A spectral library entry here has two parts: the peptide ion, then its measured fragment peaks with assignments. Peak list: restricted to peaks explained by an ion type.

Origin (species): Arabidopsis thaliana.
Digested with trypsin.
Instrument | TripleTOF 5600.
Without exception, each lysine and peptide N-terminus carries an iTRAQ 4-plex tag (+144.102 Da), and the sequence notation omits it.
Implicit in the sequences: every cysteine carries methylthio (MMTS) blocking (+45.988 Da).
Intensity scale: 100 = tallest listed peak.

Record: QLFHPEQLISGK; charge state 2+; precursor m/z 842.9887
101.070 (6) <Imm-Q>
245.169 (26) <a1>
258.108 (10) <int. EQ>
273.163 (100) <b1>
285.131 (8) <int. FH>
291.209 (25) <y1>
346.152 (24) <int. HPE-18>
348.232 (42) <y2>
355.157 (70) <int. PEQ>
358.249 (12) <a2>
364.158 (7) <int. HPE>
386.246 (69) <b2>
417.259 (8) <y3-18>
435.263 (76) <y3>
468.240 (27) <int. PEQL>
505.325 (21) <a3>
533.320 (96) <b3>
548.351 (39) <y4>
643.414 (15) <y5-18>
661.432 (8) <y5>
670.377 (79) <b4>
789.495 (24) <y6>
998.571 (7) <y8-17>
1015.585 (65) <y8>
1024.534 (7) <b7>
1137.610 (11) <b8>
1152.656 (28) <y9>
1250.690 (11) <b9>
P(correct): 0.99